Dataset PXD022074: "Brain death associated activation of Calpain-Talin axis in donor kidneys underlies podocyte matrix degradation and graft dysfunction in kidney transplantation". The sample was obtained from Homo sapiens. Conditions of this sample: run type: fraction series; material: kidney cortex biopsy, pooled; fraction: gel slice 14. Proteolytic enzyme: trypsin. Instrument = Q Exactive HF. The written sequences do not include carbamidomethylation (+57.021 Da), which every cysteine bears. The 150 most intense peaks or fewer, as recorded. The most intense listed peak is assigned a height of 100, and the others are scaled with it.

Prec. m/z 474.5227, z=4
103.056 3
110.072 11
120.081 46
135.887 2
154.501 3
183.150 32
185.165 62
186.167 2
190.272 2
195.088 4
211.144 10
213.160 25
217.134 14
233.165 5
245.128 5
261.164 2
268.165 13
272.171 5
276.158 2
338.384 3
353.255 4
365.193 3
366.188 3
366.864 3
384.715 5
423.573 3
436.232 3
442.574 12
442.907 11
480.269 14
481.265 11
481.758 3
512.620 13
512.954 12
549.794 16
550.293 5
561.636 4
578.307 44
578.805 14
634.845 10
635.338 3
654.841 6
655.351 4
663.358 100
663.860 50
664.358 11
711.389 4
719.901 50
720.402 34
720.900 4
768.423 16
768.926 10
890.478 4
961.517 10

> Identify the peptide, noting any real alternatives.
VLFPLGLGHAAEYVRPR
Confidence: very strong, 99%
Alternative assignments: -

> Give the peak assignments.
663.358 -> y12^2+ | 185.165 -> a2 | 719.901 -> y13^2+ | 663.860 -> y12^2+ isotope | 120.081 -> imm(F) | 578.307 -> y10^2+ | 720.402 -> y13^2+ isotope | 183.150 -> internal-PL-CO | 213.160 -> b2 | 768.423 -> y14^2+ | 549.794 -> y9^2+ | 578.805 -> y10^2+ isotope | 217.134 -> internal-FP-CO | 480.269 -> y13^3+ | 512.620 -> y14^3+ | 268.165 -> internal-PLG | 512.954 -> y14^3+ isotope | 442.574 -> y12^3+ | 664.358 -> y12^2+ 2nd isotope | 110.072 -> imm(H) | 442.907 -> y12^3+ isotope | 481.265 -> y8^2+ | 768.926 -> y14^2+ isotope | 211.144 -> internal-PL | 634.845 -> y11^2+ | 961.517 -> y8 | 654.841 -> y12-NH3^2+ | 550.293 -> y9^2+ isotope | 245.128 -> internal-FP | 272.171 -> y2 | 384.715 -> y14^4+ | 890.478 -> y7 | 720.900 -> y13^2+ 2nd isotope | 195.088 -> internal-GH | 561.636 -> y15^3+ | 711.389 -> y13-NH3^2+ | 366.864 -> y9^3+ | 423.573 -> y11^3+ | 365.193 -> internal-GLGH | 186.167 -> a2 isotope